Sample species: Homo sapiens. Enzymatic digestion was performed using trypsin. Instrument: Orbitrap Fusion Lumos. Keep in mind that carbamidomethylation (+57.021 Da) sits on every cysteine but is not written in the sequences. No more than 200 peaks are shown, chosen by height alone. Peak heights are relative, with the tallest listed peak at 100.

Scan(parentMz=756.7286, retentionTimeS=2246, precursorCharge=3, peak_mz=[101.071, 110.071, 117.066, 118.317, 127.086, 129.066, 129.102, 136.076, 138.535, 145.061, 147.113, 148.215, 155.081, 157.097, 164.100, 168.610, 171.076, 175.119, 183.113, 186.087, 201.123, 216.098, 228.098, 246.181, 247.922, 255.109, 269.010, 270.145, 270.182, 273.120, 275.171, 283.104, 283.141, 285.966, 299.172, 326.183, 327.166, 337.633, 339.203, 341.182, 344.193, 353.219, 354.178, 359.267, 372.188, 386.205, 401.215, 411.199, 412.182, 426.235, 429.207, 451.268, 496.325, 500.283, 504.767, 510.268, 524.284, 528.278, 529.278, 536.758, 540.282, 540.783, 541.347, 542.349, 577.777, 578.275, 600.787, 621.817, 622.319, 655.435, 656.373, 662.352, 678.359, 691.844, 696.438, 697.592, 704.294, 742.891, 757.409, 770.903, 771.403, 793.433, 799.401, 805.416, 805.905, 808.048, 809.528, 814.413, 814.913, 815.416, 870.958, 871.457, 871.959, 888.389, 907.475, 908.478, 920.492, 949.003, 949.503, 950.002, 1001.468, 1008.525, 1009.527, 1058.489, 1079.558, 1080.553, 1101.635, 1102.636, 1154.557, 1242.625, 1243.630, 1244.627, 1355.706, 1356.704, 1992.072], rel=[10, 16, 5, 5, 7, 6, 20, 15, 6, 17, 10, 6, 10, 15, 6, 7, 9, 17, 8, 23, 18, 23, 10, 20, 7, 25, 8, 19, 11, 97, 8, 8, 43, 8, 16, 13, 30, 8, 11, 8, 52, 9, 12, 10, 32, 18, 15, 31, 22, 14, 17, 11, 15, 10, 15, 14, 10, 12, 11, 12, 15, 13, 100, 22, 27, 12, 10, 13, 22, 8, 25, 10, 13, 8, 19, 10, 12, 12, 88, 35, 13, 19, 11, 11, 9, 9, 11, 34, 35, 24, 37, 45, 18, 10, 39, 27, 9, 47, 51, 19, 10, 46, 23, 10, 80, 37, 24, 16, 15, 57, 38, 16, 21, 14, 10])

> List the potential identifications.
SGAGVGVLSGQLYATGGHDGPLVR (confidence 99%)

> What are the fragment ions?
175.119: y1+, 541.347: y5+, 656.373: y6+, 793.433: y7+, 907.475: y9+, 1008.525: y10+, 504.767: y10++, 1079.558: y11+, 540.282: y11++, 1242.625: y12+, 621.817: y12++, 1355.706: y13+, 678.359: y13++, 770.903: y15++, 814.413: y16++, 870.958: y17++, 920.492: y18++, 949.003: y19++, 145.061: b2+, 216.098: b3+, 273.120: b4+, 372.188: b5+, 429.207: b6+, 528.278: b7+, 805.416: y16-H2O++, 805.905: y16-NH3++, 255.109: b4-H2O+, 354.178: b5-H2O+, 411.199: b6-H2O+, 510.268: b7-H2O+, 117.066: a2+, 344.193: a5+, 401.215: a6+, 500.283: a7+, 127.086: int(GP-CO), 129.066: int(GA), 129.102: int(GV-CO), 155.081: int(GP), 157.097: int(GV), 183.113: int(LS-H2O), 186.087: int(GQ), 201.123: int(LS), 270.182: int(GVL), 299.172: int(GQL), 386.205: int(LSGQ), 101.071: Q immonium, 110.071: H immonium, 136.076: Y immonium, 540.783: y11++ M+1, 542.349: y5+ M+1, 771.403: y15++ M+1, 814.913: y16++ M+1, 815.416: y16++ M+2, 871.457: y17++ M+1, 871.959: y17++ M+2, 908.478: y9+ M+1, 949.503: y19++ M+1, 950.002: y19++ M+2, 1009.527: y10+ M+1, 1080.553: y11+ M+1, 1243.630: y12+ M+1, 1244.627: y12+ M+2, 1356.704: y13+ M+1

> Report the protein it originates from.
Kelch-like protein 3 (KLHL3, Q9UH77), residues 481 to 504.

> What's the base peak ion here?
Peak at m/z 541.347, assigned y5+: the last 5 residues (GPLVR), charge 1+.